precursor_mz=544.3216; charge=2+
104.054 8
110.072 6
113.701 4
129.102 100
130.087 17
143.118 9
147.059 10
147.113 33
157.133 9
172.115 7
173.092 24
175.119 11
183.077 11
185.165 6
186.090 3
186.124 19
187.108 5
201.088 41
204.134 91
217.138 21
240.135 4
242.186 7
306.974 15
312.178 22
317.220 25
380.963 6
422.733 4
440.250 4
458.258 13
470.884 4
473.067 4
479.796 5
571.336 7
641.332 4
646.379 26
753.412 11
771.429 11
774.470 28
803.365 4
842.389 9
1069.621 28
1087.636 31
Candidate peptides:
1. EAIKETVIGK	99%
Calculated monoisotopic mass: 1086.6285 Da
Precursor error: +0.2 ppm
Intensity explained: 70%
Backbone bonds with an ion: 7 of 9
From protein: Probable fructose-bisphosphate aldolase (fbaA, P13243)
Residues: 266-275
Protein's organism: Bacillus subtilis
Order not shown by the fragments: E5-V7
Assigned peaks:
104.054 8 ?
110.072 6 ?
113.701 4 ?
129.102 100 y(1)-H2O
130.087 17 y(1)-NH3
143.118 9 ?
147.059 10 ?
147.113 33 y(1)
157.133 9 ?
172.115 7 ?
173.092 24 a(2)
175.119 11 ?
183.077 11 b(2)-H2O
185.165 6 ?
186.090 3 ?
186.124 19 y(2)-H2O
187.108 5 y(2)-NH3
201.088 41 b(2)
204.134 91 y(2)
217.138 21 ?
240.135 4 ?
242.186 7 IK internal
306.974 15 ?
312.178 22 ?
317.220 25 y(3)
380.963 6 ?
422.733 4 ?
440.250 4 ?
458.258 13 KETV internal
470.884 4 ?
473.067 4 ?
479.796 5 y(9)++
571.336 7 ?
641.332 4 ?
646.379 26 y(6)
753.412 11 b(7)-H2O
771.429 11 b(7)
774.470 28 y(7)
803.365 4 ?
842.389 9 ?
1069.621 28 ?
1087.636 31 p

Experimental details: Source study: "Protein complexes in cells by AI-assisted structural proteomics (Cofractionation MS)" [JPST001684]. Species: Bacillus subtilis subsp. subtilis str. 168. Sample details: strain: 168. The digest was prepared with trypsin. Acquisition instrument: Q Exactive.